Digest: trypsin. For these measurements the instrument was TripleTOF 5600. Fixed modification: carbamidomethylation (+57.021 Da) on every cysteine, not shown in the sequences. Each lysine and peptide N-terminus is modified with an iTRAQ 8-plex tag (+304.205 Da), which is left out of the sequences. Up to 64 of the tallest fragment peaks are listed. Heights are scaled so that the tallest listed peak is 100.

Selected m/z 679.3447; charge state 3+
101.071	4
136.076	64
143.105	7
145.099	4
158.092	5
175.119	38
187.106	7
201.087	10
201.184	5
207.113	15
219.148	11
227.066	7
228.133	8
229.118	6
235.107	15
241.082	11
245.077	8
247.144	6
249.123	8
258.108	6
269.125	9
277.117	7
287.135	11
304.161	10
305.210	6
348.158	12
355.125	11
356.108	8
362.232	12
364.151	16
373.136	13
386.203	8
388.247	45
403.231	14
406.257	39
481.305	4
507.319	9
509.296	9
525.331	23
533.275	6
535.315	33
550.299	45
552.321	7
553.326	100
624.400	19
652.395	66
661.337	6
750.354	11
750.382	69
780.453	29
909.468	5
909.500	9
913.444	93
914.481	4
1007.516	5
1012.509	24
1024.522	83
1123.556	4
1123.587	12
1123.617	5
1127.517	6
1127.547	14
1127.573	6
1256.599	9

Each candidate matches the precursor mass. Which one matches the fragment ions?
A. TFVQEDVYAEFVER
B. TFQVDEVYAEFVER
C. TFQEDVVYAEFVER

Answer: A
Match counts for b and y ions: 16 for A, 13 for B and 11 for C.

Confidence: high
Annotated peaks: 101.071 -> Q immonium | 136.076 -> Y immonium | 158.092 -> y1-17 | 175.119 -> y1 | 201.087 -> int AE | 207.113 -> int YA-28 | 219.148 -> int FV-28 | 227.066 -> int ED-18 | 228.133 -> int VQ | 229.118 -> int VE | 235.107 -> int YA | 245.077 -> int ED | 247.144 -> int FV | 249.123 -> int EF-28 | 258.108 -> int QE | 277.117 -> int EF | 287.135 -> y2-17 | 304.161 -> y2 | 348.158 -> int AEF | 355.125 -> int QED-18 | 364.151 -> int YAE | 373.136 -> int QED | 386.203 -> y3-17 | 403.231 -> y3 | 406.257 -> b1 | 525.331 -> a2 | 533.275 -> y4-17 | 535.315 -> b2-18 | 550.299 -> y4 | 553.326 -> b2 | 624.400 -> a3 | 652.395 -> b3 | 661.337 -> y5-18 | 750.382 -> y6 | 780.453 -> b4 | 909.500 -> b5 | 913.444 -> y7 | 1007.516 -> b6-17 | 1012.509 -> y8 | 1024.522 -> b6 | 1123.587 -> b7 | 1127.547 -> y9 | 1256.599 -> y10